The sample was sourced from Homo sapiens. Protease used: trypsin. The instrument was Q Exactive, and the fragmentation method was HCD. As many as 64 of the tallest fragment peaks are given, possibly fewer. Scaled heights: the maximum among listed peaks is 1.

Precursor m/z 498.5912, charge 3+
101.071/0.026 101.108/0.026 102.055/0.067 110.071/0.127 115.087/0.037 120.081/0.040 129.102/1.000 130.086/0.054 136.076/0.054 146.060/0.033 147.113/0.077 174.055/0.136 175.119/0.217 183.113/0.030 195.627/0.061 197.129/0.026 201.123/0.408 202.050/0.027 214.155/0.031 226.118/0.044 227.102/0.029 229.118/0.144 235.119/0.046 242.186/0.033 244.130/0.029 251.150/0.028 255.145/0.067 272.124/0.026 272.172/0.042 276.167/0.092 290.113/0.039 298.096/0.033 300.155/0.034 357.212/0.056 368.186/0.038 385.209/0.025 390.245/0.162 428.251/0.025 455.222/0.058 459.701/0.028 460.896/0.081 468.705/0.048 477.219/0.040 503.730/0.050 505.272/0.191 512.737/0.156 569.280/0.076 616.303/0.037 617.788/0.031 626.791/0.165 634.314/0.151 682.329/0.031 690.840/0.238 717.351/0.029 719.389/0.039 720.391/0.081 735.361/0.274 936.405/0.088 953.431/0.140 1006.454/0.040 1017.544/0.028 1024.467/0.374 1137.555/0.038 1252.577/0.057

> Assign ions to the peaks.
y1 +R at 175.12, y3 +SK at 390.25, y3++ at 195.63, y4 +D at 505.27, y5 +E at 634.31, y6 +T at 735.36, y6++ at 368.19, y7 +W(diox) at 953.43, y7++ at 477.22, y8 +A at 1024.47, y8++ at 512.74, y9 +I at 1137.56, y9++ at 569.28, y10 +D at 1252.58, y10++ at 626.79, y11++ +K at 690.84, y11+++ at 460.90, b2 +IK at 242.19, b3 +D at 357.21, y5-H2O at 616.30, y6-H2O at 717.35, y7-NH3 at 936.41, y7-NH3++ at 468.71, y8-H2O at 1006.45, y8-H2O++ at 503.73, y10-H2O++ at 617.79, y11-NH3++ at 682.33, internal DI-CO at 201.12, internal DI at 229.12, internal KD at 244.13, internal AW(diox) at 290.11, internal DIA at 300.16, internal KDIA at 428.25, immonium K at 101.11, immonium E at 102.06

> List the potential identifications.
IKDIAW(diox)TEDSKR, 0.90